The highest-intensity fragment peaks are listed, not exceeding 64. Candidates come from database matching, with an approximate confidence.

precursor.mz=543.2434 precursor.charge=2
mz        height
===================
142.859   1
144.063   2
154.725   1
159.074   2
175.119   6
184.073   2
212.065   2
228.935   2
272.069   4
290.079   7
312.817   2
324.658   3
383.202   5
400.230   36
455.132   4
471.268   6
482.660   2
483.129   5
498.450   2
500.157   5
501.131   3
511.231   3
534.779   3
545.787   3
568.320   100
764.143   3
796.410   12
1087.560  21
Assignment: EC[Carbamidomethyl]NNPAPQR (99%)
PTMs: carbamidomethylation on C2 | Molecular formula: C42H68N16O16S | Calculated monoisotopic mass: 1084.4720 Da | Bond coverage: 5 of 8 | From protein: Complement component C6 (C6, P13671) | Protein positions: 588-596 | Protein's organism: Homo sapiens | Stretches of unproven order: E1-C2, P7-Q8
Labelled peaks: 175.119 y1; 272.069 b2-H2O; 290.079 b2; 383.202 y3-NH3; 400.230 y3; 471.268 y4; 500.157 b4-H2O; 568.320 y5; 796.410 y7

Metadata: Sampled organism(s): Homo sapiens. The sample: material: kidney glomeruli (laser-microdissected, FFPE biopsy); clinical group: minimal change disease. The protease used was trypsin. Acquisition instrument: Q Exactive.